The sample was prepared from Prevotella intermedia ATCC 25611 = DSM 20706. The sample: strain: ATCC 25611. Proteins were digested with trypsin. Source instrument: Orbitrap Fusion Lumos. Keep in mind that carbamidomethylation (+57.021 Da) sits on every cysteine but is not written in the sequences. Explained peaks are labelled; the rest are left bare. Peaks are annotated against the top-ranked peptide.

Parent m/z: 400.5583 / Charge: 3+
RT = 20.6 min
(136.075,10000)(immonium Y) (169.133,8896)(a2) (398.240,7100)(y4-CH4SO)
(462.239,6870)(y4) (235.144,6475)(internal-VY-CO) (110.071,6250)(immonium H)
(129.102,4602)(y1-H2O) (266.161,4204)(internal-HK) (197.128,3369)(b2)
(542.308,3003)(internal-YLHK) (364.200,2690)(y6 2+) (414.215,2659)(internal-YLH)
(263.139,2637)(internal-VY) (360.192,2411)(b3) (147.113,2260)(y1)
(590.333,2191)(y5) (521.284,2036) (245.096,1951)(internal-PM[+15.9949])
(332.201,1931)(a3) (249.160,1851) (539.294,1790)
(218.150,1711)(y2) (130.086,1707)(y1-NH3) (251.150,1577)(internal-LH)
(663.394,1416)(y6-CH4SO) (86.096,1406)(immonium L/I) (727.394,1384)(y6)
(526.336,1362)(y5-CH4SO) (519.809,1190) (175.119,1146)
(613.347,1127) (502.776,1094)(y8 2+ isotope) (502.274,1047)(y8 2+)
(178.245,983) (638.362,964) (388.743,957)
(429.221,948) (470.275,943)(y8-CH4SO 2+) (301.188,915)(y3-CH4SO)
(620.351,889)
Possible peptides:
* PVYLHKPM[+15.9949]AK (95%)
* PVYLHKP[+15.9949]MAK (5%)
Modified residues: oxidation on M8; Chemical formula: C56H90N14O13S; Calculated monoisotopic mass: 1198.6533 Da; Explained intensity: 87%; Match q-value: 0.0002; Residues whose order the peaks leave open: P1-V2, P7-M8